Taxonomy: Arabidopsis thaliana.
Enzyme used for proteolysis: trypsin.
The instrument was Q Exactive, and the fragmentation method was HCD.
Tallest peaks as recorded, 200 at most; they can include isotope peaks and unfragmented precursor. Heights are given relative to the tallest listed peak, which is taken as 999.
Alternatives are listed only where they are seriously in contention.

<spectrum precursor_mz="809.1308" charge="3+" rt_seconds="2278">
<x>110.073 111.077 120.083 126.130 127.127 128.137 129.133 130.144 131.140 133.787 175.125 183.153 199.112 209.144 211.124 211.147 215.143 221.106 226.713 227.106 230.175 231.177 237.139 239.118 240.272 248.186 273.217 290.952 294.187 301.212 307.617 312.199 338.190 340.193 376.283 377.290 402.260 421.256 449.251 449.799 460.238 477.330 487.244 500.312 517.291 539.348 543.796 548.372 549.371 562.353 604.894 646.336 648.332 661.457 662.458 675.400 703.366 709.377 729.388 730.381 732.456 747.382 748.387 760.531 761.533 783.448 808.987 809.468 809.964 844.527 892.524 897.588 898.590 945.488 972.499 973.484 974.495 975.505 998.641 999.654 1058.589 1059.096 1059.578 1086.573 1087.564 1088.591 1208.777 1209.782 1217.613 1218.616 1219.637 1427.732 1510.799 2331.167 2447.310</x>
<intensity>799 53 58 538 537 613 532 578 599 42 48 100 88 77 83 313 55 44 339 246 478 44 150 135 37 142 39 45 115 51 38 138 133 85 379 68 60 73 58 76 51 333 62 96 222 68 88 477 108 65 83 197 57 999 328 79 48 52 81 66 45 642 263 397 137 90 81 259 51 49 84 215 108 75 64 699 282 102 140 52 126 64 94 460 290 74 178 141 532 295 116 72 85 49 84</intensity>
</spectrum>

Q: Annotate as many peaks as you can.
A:
661.457 → y4
110.073 → immonium H
973.484 → b7
747.382 → b5
128.137 → tag reporter
131.140 → tag reporter
130.144 → tag reporter
126.130 → tag reporter
127.127 → tag reporter
129.133 → tag reporter
1217.613 → b9
230.175 → intact tag
548.372 → y3
1086.573 → b8
760.531 → y5
376.283 → y1
477.330 → y2
662.458 → y4 isotope
211.147 → int PL
1218.616 → b9 isotope
1087.564 → b8 isotope
974.495 → b7 isotope
748.387 → b5 isotope
227.106 → int PE
517.291 → b3
897.588 → y6
646.336 → b4
1208.777 → y9
237.139 → int HV
1209.782 → y9 isotope
998.641 → y7
312.199 → int PLT
761.533 → y5 isotope
239.118 → int TH
338.190 → int THV
1058.589 → a8
1219.637 → b9 2nd isotope
294.187 → int PLT-H2O
898.590 → y6 isotope
549.371 → y3 isotope
975.505 → b7 2nd isotope
183.153 → int PL-CO
1059.578 → a8 isotope
199.112 → int TP
1510.799 → b12-H2O
340.193 → int PEL
604.894 → y9++
211.124 → int TH-CO
209.144 → int HV-CO
945.488 → a7
421.256 → int HVLA
377.290 → y1 isotope
402.260 → b2
449.251 → int PLTH
215.143 → int LT
111.077 → immonium H isotope
999.654 → y7 isotope
301.212 → b1
221.106 → int TH-H2O
231.177 → intact tag isotope
273.217 → a1

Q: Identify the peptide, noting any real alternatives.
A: (tmt)-ATDETPELMPLTHVLATK(tmt)
Match probability: 0.99

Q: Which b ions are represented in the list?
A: b1, b2, b3, b4, b5, b7, b8 and b9.